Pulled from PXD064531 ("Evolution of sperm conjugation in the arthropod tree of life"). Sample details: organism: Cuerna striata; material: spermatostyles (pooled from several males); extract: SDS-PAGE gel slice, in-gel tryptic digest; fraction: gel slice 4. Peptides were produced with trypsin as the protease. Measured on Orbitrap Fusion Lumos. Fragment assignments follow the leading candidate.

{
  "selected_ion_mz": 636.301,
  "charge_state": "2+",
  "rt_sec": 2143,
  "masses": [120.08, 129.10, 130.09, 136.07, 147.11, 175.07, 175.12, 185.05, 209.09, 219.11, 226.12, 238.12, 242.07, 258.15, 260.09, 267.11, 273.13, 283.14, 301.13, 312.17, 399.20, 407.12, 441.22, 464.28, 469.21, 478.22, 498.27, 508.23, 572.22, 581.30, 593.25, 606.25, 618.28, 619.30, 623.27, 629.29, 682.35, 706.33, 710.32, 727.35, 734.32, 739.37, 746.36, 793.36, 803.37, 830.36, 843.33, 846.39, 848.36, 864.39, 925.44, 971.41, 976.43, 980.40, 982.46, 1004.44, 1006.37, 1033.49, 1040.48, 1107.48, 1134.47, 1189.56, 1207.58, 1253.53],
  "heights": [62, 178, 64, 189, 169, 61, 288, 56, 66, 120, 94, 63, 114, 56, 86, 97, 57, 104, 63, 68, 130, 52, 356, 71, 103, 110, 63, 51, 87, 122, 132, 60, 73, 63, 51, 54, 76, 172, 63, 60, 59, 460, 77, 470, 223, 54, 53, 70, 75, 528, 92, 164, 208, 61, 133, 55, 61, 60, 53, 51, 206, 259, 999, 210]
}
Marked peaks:
y1: 175.12
b2-17: 209.09
b2: 226.12
b3: 283.14
y2: 312.17
y3: 399.20
a4: 441.22
b4: 469.21
y4: 498.27
b5-18: 508.23
b7-64: 710.32
y7-64: 739.37
y6: 746.36
y7: 803.37
Putative peptide: KN[Ammonia-loss]GWGTM[Oxidation]VSHR (prob. 40%)
Neutral mass: 1270.587 Da